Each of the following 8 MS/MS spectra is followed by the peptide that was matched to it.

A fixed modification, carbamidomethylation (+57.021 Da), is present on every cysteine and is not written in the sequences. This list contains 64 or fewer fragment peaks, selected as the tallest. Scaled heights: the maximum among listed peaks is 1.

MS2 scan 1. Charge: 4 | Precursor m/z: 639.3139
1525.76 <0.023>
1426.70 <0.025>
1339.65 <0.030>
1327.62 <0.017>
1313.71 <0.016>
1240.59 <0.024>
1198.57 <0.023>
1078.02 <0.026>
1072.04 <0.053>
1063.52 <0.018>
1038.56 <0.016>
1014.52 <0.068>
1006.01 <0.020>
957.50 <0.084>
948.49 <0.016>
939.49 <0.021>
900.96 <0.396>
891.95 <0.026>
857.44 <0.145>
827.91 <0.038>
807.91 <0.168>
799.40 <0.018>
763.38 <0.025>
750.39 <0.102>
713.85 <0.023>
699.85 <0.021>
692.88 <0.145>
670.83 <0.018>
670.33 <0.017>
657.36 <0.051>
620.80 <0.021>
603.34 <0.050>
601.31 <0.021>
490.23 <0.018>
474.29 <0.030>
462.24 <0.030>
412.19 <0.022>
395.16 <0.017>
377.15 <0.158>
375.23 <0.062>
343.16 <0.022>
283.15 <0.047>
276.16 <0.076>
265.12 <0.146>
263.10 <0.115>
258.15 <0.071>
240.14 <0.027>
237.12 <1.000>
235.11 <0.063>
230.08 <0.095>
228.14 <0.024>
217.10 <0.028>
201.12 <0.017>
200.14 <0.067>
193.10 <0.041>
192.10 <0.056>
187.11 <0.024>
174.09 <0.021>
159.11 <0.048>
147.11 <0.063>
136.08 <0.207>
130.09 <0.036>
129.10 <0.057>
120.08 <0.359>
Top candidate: TYFDNLSVDDAPKRDVDEVVEK 99%
Molecular formula: C111H172N28O41; Protein: Kinesin-like protein KIF20B isoform X1 (LOC113499871, A0A7E5W7P1); Protein's organism: Trichoplusia ni; Observed mass: 2553.226 Da
Peaks accounted for: 120.08: imm(F), 129.10: y1-H2O, 130.09: y1-NH3, 136.08: imm(Y), 147.11: y1, 159.11: SV-CO internal, 187.11: SV internal, 200.14: NL-CO internal, 201.12: LS internal, 228.14: NL internal, 230.08: DN internal, 235.11: FD-CO internal, 237.12: a2, 258.15: y2-H2O, 263.10: FD internal, 265.12: b2, 276.16: y2, 343.16: DNL internal, 375.23: y3, 377.15: FDN internal, 412.19: b3, 474.29: y4, 490.23: FDNL internal, 603.34: y5, 657.36: y11(2+), 692.88: y12(2+), 750.39: y13(2+), 799.40: y14-NH3(2+), 807.91: y14(2+), 857.44: y15(2+), 891.95: y16-H2O(2+), 900.96: y16(2+), 948.49: y17-H2O(2+), 957.50: y17(2+), 1006.01: y18-NH3(2+), 1014.52: y18(2+), 1063.52: y19-NH3(2+), 1072.04: y19(2+), 1313.71: y11

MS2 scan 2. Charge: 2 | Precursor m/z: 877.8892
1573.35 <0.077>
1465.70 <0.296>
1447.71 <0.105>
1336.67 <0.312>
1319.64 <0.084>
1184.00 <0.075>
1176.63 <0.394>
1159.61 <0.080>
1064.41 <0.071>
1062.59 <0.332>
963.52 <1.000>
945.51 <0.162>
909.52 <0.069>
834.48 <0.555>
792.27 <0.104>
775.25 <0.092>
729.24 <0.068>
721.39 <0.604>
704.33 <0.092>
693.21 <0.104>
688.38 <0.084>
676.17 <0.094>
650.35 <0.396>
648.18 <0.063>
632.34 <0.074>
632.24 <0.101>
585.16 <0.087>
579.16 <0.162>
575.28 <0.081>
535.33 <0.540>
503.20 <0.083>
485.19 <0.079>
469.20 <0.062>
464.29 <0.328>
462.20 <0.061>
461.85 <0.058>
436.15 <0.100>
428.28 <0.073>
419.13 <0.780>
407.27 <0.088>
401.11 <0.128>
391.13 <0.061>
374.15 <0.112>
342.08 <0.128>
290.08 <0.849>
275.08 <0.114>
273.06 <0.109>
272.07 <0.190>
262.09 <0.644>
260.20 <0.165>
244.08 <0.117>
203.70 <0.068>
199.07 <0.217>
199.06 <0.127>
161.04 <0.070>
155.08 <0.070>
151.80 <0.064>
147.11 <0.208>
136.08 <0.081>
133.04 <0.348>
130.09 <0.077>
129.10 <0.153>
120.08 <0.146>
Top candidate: CEECNVELADAGFIK 99%
Molecular formula: C73H115N19O27S2; Protein: LIM domain-containing protein (LOC113496330, A0A7E5VSH9); Protein's organism: Trichoplusia ni; Observed mass: 1753.764 Da
Peaks accounted for: 120.08: imm(F), 129.10: y1-H2O, 130.09: y1-NH3, 133.04: a1, 147.11: y1, 260.20: y2, 262.09: a2, 272.07: b2-H2O, 275.08: CN internal, 290.08: b2, 374.15: CNV internal, 391.13: a3, 401.11: b3-H2O, 407.27: y3, 419.13: b3, 464.29: y4, 503.20: ECNV internal, 535.33: y5, 579.16: b4, 632.34: y6-H2O, 650.35: y6, 676.17: b5-NH3, 693.21: b5, 721.39: y7, 775.25: b6-NH3, 792.27: b6, 834.48: y8, 945.51: y9-H2O, 963.52: y9, 1062.59: y10, 1159.61: y11-NH3, 1176.63: y11, 1319.64: y12-NH3, 1336.67: y12, 1447.71: y13-H2O, 1465.70: y13

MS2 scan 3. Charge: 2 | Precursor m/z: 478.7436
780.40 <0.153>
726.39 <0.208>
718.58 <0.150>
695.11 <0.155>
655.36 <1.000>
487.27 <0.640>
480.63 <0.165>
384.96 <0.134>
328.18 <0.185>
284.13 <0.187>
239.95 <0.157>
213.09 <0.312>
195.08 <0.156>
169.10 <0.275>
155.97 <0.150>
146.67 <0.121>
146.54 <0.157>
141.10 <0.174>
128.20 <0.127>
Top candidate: ETAPAPNTR 90%
Molecular formula: C39H65N13O15; Protein: Spectrin beta chain, non-erythrocytic 1 isoform X1 (LOC113507246, A0A7E5WZP3); Protein's organism: Trichoplusia ni; Observed mass: 955.473 Da
Peaks accounted for: 141.10: AP-CO internal, 169.10: AP internal, 213.09: b2-H2O, 284.13: b3-H2O, 328.18: y6(2+), 487.27: y4, 655.36: y6, 726.39: y7

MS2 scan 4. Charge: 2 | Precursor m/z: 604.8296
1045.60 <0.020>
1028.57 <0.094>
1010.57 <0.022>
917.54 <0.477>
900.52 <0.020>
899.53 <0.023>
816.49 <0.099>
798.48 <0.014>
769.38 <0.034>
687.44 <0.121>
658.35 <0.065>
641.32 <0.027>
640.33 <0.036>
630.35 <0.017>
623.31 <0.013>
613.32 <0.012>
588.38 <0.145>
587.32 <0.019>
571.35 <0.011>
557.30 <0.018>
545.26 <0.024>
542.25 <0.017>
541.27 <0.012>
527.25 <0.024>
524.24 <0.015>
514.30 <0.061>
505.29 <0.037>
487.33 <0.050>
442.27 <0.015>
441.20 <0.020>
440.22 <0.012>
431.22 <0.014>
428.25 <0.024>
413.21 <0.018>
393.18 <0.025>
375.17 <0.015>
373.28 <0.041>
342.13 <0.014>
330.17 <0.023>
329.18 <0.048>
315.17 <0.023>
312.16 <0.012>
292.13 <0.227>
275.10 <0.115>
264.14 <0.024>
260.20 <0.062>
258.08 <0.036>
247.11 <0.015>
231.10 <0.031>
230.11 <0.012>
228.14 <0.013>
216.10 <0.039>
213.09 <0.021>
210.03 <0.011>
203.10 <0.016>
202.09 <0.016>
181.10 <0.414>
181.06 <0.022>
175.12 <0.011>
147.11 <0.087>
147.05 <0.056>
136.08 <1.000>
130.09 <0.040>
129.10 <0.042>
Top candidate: YQTEVTNLLK 99%
Molecular formula: C54H89N13O18; Protein: Metastasis-associated protein MTA3 (LOC113504993, A0A7E5WRR6); Protein's organism: Trichoplusia ni; Observed mass: 1207.645 Da
Peaks accounted for: 129.10: y1-H2O, 130.09: y1-NH3, 136.08: imm(Y), 147.11: y1, 203.10: TE-CO internal, 213.09: TE-H2O internal, 216.10: TN internal, 228.14: NL internal, 230.11: QT internal, 231.10: TE internal, 260.20: y2, 264.14: a2, 275.10: b2-NH3, 292.13: b2, 312.16: TEV-H2O internal, 315.17: VTN internal, 329.18: TNL internal, 330.17: TEV internal, 373.28: y3, 375.17: b3-H2O, 393.18: b3, 428.25: VTNL internal, 431.22: TEVT internal, 442.27: TNLL internal, 487.33: y4, 514.30: y9-H2O(2+), 571.35: y5-NH3, 588.38: y5, 687.44: y6, 798.48: y7-H2O, 816.49: y7, 899.53: y8-H2O, 900.52: y8-NH3, 917.54: y8, 1028.57: y9-NH3, 1045.60: y9

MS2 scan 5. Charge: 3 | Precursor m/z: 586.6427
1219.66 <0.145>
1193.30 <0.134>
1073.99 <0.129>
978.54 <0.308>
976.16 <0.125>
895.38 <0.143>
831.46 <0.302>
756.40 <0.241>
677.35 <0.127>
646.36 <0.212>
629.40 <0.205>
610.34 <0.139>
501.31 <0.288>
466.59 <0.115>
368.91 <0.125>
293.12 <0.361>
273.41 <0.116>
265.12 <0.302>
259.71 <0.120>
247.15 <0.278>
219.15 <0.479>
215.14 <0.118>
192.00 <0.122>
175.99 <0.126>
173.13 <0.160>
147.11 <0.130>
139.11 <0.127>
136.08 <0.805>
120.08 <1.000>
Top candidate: VFYELQFSDKPVGTK 99%
Molecular formula: C83H124N18O24; Protein: Ubiquitin carboxyl-terminal hydrolase 7 (LOC113492018, A0A7E5V9X9); Protein's organism: Trichoplusia ni; Observed mass: 1756.906 Da
Peaks accounted for: 120.08: imm(F), 136.08: imm(Y), 147.11: y1, 219.15: a2, 247.15: b2, 265.12: YE-CO internal, 293.12: YE internal, 501.31: y5, 610.34: y11(2+), 629.40: y6, 756.40: y13(2+), 831.46: y8, 978.54: y9

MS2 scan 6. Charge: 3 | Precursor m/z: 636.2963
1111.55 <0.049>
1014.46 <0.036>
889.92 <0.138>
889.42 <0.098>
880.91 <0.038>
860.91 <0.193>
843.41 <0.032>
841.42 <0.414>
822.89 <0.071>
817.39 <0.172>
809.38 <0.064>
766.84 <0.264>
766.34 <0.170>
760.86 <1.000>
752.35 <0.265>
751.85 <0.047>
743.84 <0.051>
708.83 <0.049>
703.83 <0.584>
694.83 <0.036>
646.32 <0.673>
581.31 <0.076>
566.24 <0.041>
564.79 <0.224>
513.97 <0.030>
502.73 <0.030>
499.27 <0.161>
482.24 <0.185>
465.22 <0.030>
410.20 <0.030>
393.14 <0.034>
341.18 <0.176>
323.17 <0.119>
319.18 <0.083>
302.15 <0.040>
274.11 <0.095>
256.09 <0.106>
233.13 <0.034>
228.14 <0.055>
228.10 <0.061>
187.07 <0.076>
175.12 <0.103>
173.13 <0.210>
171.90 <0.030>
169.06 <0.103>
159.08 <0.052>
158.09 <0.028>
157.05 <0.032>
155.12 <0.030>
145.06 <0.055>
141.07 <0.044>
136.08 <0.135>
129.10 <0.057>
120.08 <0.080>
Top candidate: EGSLNDYMRPYVYGSR 99%
Molecular formula: C83H123N23O27S; Protein: Small ribosomal subunit protein uS2m (LOC113495547, A0A7E5VP82); Protein's organism: Trichoplusia ni; Observed mass: 1905.867 Da
Peaks accounted for: 136.08: imm(Y), 145.06: GS internal, 158.09: y1-NH3, 159.08: a2, 169.06: b2-H2O, 175.12: y1, 187.07: b2, 228.14: LN internal, 256.09: b3-H2O, 274.11: b3, 302.15: y3-NH3, 319.18: y3, 393.14: NDY internal, 465.22: y4-NH3, 482.24: y4, 499.27: y8(2+), 564.79: y9(2+), 566.24: DYMR internal, 581.31: y5, 646.32: y10(2+), 694.83: y11-H2O(2+), 703.83: y11(2+), 751.85: y12-H2O(2+), 752.35: y12-NH3(2+), 760.86: y12(2+), 817.39: y13(2+), 841.42: y7, 860.91: y14(2+), 880.91: y15-NH3(2+), 889.42: y15(2+), 889.92: y15(2+)+i, 1111.55: y9-NH3

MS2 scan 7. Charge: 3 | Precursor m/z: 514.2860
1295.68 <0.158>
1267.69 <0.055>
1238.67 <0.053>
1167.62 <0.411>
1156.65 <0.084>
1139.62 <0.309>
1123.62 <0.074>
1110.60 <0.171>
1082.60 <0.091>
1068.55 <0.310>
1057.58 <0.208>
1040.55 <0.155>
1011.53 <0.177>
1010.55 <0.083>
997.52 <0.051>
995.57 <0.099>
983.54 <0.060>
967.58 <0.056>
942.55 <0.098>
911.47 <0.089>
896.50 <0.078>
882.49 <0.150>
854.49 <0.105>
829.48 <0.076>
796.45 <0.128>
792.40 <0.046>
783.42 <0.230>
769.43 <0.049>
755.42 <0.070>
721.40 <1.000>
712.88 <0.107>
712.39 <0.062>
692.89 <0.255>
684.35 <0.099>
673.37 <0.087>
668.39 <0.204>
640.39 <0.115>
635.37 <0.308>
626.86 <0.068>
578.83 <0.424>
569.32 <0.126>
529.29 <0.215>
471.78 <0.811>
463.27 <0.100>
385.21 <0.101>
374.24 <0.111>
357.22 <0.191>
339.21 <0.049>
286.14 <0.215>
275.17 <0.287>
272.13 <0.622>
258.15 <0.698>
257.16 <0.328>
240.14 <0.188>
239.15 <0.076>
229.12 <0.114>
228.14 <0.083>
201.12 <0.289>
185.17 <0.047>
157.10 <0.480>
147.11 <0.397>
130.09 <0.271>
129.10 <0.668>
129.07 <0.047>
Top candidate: VGDIVDIRGNGAVQK 99%
Molecular formula: C65H113N21O22; Protein: Large ribosomal subunit protein eL21 (LOC113508567, A0A7E5X4C0); Protein's organism: Trichoplusia ni; Observed mass: 1539.836 Da
Peaks accounted for: 129.07: GA internal, 129.10: a2, 130.09: y1-NH3, 147.11: y1, 157.10: b2, 201.12: DI-CO internal, 228.14: VQ internal, 229.12: DI internal, 257.16: y2-H2O, 258.15: y2-NH3, 272.13: b3, 275.17: y2, 286.14: GDI internal, 357.22: y3-NH3, 374.24: y3, 385.21: b4, 471.78: y9(2+), 529.29: y10(2+), 578.83: y11(2+), 626.86: y12-NH3(2+), 635.37: y12(2+), 673.37: y7, 692.89: y13(2+), 712.39: b7, 712.88: y14-NH3(2+), 721.40: y14(2+), 829.48: y8, 942.55: y9, 1040.55: y10-NH3, 1057.58: y10, 1139.62: y11-NH3, 1156.65: y11, 1167.62: b12

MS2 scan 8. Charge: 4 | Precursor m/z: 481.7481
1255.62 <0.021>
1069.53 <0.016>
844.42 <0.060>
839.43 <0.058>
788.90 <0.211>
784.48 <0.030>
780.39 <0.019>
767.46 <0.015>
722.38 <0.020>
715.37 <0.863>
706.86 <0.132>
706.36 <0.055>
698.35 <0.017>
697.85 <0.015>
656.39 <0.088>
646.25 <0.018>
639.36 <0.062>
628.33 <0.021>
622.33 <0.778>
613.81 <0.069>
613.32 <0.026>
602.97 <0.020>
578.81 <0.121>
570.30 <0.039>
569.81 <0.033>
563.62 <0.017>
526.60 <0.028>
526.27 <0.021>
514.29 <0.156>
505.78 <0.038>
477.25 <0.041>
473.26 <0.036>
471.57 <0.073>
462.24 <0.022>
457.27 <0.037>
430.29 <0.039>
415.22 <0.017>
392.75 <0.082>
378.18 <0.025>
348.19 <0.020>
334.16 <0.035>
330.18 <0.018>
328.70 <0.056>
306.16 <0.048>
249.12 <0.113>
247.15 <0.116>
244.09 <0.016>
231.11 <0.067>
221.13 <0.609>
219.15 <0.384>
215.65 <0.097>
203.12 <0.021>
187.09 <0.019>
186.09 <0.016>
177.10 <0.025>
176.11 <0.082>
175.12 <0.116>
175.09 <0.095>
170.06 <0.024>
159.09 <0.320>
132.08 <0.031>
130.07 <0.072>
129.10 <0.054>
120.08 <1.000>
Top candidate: VFTFWSENEKPEVRR 99%
Molecular formula: C88H130N24O25; Protein: Sequestosome-1-like isoform X1 (LOC113496361, A0A7E5VT66); Protein's organism: Trichoplusia ni; Observed mass: 1922.963 Da
Peaks accounted for: 120.08: imm(F), 159.09: imm(W), 175.12: y1, 215.65: y3(2+), 219.15: a2, 221.13: FT-CO internal, 231.11: FT-H2O internal, 244.09: EN internal, 247.15: b2, 249.12: FT internal, 306.16: FW-CO internal, 328.70: y5(2+), 330.18: b3-H2O, 334.16: FW internal, 348.19: b3, 392.75: y6(2+), 415.22: y10(3+), 430.29: y3, 457.27: y7(2+), 477.25: y11(3+), 505.78: y8-NH3(2+), 514.29: y8(2+), 526.27: y12(3+), 526.60: y12(3+)+i, 569.81: y9-H2O(2+), 570.30: y9-NH3(2+), 578.81: y9(2+), 613.32: y10-H2O(2+), 613.81: y10-NH3(2+), 622.33: y10(2+), 639.36: y5-NH3, 656.39: y5, 706.36: y11-H2O(2+), 706.86: y11-NH3(2+), 715.37: y11(2+), 767.46: y6-NH3, 780.39: y12-NH3(2+), 784.48: y6, 788.90: y12(2+), 839.43: y13(2+)

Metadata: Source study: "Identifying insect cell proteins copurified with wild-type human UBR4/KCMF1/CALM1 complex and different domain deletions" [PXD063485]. Sample species: Trichoplusia ni. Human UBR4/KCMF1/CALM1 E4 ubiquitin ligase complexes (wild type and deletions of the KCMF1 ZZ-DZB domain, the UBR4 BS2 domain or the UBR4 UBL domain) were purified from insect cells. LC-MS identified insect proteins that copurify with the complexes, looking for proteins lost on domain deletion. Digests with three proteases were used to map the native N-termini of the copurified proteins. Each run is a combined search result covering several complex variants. Conditions of this sample: strain: High Five cells; material: purified recombinant human UBR4/KCMF1/CALM1 complex with copurified insect proteins; extract: HisTrap affinity and size-exclusion purification. The proteins underwent trypsin digestion. Instrument used: Orbitrap Exploris 480. Fragmentation used: HCD.